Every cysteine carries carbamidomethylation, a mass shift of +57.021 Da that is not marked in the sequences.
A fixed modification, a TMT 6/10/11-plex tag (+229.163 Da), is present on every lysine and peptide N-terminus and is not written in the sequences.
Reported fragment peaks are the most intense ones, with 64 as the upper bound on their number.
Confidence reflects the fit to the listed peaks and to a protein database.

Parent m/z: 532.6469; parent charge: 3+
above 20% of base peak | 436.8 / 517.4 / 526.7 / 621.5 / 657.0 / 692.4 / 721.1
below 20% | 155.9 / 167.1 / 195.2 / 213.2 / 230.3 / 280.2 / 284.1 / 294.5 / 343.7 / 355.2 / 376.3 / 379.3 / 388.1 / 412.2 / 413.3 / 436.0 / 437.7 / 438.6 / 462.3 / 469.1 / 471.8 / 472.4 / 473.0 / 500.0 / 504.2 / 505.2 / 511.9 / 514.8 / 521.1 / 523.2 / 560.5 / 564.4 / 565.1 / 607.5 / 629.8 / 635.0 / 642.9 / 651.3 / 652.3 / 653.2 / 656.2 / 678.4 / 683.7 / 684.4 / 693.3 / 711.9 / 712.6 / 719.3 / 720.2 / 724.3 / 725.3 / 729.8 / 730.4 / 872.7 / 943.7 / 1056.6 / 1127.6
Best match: KVADALANAAGH
Probability: 0.99
Lower-ranked matches: none found
PTMs: only the fixed ones; Intensity explained: 76%; Bond coverage: 9 of 11; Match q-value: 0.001; Neutral mass: 1594.919 Da
Peak labels: 721.1 [b11^2+]; 657.0 [b9^2+]; 692.4 [b10^2+]; 621.5 [b8^2+]; 436.8 [b4^2+]; 526.7 [parent-18^3+]; 472.4 [b5^2+]; 564.4 [b7^2+]; 213.2 [y2]; 724.3 [y8]; 379.3 [b3^2+]; 155.9 [y1]; 284.1 [y3]; 469.1 [y5]; 343.7 [b2^2+]; 523.2 [y6-17]; 711.9 [b11-18^2+]; 355.2 [y4]; 725.3 [y8 iso1]

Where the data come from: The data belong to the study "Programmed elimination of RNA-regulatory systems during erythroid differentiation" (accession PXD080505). Organisms in this study: Homo sapiens and Mus musculus. Recorded for this sample: material: sorted blood reticulocytes; method: TMT multiplexed, SPS-MS3 with FAIMS; fraction: BPRP fraction 02. Protease: trypsin. How were the ions fragmented? By CID. Fragment m/z values are accurate only to about 0.5.